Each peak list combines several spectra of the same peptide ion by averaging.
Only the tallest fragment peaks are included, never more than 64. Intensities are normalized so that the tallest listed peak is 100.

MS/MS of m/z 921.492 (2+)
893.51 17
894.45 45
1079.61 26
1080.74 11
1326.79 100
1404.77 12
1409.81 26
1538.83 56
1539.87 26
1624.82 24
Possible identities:
- [iTRAQ8plex]-EAEEMK[iTRAQ8plex]PVSVD, 90%
Mods: an iTRAQ 8-plex tag on the N-terminus and an iTRAQ 8-plex tag on K6
Molecular formula: C65[13C]14H132N18[15N]2O27S
Calculated mass: 1840.9702 Da
Matched intensity: 53%
Backbone bonds with an ion: 3 of 10
Organism: Arabidopsis thaliana
Annotation:
b5 894.45
y7 1079.61
y7 13C 1080.74
b6 1326.79

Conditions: Material from Arabidopsis thaliana was analysed. The peptide ions were fragmented by CID. MS2 resolution: low (0.5 m/z tolerance).